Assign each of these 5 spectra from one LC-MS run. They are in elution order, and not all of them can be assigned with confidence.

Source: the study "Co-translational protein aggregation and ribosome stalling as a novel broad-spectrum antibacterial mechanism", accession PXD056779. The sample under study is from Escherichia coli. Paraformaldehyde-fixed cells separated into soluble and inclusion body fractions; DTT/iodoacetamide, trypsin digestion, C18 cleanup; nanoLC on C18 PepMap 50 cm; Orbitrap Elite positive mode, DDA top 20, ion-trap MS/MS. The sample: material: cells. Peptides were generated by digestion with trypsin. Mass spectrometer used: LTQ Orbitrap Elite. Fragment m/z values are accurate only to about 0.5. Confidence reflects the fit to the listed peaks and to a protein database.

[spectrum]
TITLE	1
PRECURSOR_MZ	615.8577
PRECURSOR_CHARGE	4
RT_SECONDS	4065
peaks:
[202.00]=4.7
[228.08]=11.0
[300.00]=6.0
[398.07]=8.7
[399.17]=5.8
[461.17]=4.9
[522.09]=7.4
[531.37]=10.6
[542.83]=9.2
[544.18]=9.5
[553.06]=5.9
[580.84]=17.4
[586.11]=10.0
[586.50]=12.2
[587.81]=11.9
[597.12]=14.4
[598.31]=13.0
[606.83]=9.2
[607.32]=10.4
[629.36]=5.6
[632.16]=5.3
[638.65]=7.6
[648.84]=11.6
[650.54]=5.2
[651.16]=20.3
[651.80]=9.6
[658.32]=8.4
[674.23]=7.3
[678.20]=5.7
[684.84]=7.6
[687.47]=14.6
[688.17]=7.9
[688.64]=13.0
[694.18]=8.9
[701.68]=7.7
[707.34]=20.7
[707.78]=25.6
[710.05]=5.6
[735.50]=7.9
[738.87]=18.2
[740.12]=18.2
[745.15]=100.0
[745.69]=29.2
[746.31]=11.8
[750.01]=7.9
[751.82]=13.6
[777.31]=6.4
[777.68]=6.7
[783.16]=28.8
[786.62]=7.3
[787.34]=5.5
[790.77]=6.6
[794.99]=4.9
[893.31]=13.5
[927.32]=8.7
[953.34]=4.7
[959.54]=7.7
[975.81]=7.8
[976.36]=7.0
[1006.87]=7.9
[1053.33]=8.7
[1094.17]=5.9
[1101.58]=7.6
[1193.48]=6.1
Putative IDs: no peptide assigned
Measured neutral mass: 2459.402 Da

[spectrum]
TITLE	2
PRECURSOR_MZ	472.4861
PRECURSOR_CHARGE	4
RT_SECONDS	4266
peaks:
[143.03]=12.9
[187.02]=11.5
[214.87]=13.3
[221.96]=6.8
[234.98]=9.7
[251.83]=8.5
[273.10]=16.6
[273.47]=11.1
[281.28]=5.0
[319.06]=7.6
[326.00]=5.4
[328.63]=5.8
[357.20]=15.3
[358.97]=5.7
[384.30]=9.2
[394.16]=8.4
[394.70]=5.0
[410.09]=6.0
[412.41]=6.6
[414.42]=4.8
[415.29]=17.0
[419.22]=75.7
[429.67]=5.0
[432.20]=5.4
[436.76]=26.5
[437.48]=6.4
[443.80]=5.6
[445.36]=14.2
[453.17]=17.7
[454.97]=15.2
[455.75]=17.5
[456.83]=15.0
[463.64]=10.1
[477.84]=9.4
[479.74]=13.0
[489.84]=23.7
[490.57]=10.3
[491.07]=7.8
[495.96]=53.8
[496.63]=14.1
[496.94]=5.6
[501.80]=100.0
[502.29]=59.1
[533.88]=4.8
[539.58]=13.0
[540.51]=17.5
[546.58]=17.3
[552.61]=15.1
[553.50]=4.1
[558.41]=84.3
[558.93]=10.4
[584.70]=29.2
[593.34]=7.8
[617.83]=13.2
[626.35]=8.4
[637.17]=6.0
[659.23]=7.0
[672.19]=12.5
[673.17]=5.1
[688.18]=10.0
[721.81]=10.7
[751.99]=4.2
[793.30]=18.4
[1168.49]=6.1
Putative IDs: none found
Measured neutral mass: 1885.915 Da

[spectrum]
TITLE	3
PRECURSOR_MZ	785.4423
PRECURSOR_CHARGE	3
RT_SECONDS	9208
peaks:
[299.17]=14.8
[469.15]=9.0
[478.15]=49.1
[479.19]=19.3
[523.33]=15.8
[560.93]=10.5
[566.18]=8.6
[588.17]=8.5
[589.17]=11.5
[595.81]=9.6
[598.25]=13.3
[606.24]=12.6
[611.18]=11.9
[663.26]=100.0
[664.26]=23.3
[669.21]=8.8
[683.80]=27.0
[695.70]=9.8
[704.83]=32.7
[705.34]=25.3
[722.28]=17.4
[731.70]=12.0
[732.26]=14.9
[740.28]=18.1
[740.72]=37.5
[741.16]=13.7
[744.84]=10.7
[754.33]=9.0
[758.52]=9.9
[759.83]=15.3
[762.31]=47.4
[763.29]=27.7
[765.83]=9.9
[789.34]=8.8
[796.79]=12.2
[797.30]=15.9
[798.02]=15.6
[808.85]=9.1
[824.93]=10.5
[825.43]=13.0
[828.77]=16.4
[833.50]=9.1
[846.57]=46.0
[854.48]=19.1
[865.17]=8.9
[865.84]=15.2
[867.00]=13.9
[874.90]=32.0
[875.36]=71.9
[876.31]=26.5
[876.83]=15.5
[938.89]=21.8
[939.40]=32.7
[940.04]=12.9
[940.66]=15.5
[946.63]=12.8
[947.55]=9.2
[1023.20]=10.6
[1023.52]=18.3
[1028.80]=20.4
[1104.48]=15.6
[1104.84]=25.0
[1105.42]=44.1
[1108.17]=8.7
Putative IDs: {"AVQDVILKN[Deamidated]GALNAAIVGQPAYK": 0.90, "AVQDVILKNGALN[Deamidated]AAIVGQPAYK": 0.10}
The doubt is over which residue is modified.
Mods: deamidation on N9
Mass error: +1.9 ppm
Protein's organism: Escherichia coli
Measured neutral mass: 2353.305 Da
Annotation (best match):
299.17 → b3
478.15 → y4
479.19 → y4 13C
566.18 → y11^2+
589.17 → y5-17
606.24 → y5
663.26 → y6
664.26 → y6 13C
669.21 → b13^2+
704.83 → b14^2+
722.28 → b7-17
740.72 → b15^2+
762.31 → y7
763.29 → y7 13C
796.79 → b16^2+
846.57 → b17^2+
865.17 → y17^2+
874.90 → b18^2+
875.36 → y8
876.31 → y8 13C
939.40 → b19^2+
946.63 → y9
947.55 → y9 13C
1023.20 → b21^2+
1028.80 → y20^2+
1104.84 → b22^2+

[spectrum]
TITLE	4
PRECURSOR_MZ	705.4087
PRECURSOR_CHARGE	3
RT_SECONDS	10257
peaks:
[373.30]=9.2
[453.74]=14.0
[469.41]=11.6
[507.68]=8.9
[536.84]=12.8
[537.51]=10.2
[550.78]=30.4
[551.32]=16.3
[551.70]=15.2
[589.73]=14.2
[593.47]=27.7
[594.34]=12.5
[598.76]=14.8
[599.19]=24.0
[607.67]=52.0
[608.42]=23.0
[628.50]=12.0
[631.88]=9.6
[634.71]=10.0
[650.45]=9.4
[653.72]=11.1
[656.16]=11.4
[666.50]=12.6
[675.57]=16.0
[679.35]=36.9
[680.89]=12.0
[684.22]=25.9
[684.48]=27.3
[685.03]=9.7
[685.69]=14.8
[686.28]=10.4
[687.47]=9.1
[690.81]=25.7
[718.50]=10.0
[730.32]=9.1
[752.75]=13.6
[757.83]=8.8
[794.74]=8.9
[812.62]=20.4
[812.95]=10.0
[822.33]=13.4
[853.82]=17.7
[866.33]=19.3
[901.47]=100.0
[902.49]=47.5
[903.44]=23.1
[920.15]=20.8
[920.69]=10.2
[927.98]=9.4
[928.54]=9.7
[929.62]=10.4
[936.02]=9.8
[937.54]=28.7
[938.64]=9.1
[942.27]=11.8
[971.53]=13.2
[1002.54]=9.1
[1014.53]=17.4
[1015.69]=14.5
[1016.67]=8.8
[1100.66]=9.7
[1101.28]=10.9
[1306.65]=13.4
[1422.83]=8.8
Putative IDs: {"LNKEPIIEYLN[Deamidated]SNIVLLK": 0.40, "LNKEPIIEYLNSN[Deamidated]IVLLK": 0.40, "another sequence or form": 0.20}
The doubt is over which residue is modified.
Measured neutral mass: 2113.204 Da
Annotation (best match):
373.30 → y3
469.41 → b8^2+
507.68 → y9^2+
550.78 → b9^2+
589.73 → y10^2+
607.67 → b10^2+
653.72 → y11^2+
901.47 → y8
902.49 → y8 13C
927.98 → b16^2+
937.54 → b8
938.64 → b8 13C
1014.53 → y9
1100.66 → b9
1306.65 → y11

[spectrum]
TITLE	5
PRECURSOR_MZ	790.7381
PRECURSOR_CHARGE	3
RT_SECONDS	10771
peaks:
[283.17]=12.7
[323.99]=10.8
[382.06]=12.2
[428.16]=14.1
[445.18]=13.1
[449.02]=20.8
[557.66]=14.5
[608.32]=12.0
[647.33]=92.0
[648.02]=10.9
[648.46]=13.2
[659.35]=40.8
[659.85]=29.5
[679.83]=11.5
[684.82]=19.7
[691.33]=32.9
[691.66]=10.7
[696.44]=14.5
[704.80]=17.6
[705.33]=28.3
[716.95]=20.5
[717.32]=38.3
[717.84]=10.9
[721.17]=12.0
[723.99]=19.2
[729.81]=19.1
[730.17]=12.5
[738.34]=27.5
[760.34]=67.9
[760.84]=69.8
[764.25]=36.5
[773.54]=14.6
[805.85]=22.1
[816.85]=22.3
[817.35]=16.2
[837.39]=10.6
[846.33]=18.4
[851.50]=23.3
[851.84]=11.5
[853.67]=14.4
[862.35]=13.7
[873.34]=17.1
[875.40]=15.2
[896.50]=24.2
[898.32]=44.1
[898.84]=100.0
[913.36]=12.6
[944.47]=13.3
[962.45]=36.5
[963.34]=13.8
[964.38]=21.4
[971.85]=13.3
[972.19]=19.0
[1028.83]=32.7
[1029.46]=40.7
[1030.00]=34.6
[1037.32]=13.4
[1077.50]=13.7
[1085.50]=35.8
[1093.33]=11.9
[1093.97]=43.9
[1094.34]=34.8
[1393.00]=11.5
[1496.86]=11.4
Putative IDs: {"AIENFYISN[Deamidated]NKISDIPEFVR": 0.55, "AIENFYISNN[Deamidated]KISDIPEFVR": 0.40}
The doubt is over which residue is modified.
Protein's organism: Escherichia coli
Measured neutral mass: 2369.192 Da
Annotation (best match):
428.16 → b4
647.33 → y5
659.35 → y11^2+
705.33 → b12^2+
717.32 → y12^2+
738.34 → b6
760.84 → y13^2+
805.85 → b14^2+
816.85 → y14^2+
851.50 → b7
862.35 → b15^2+
875.40 → y7
898.84 → y15^2+
944.47 → y8-18
962.45 → y8
963.34 → y8 13C
972.19 → y16^2+
1029.46 → y17^2+
1093.97 → y18^2+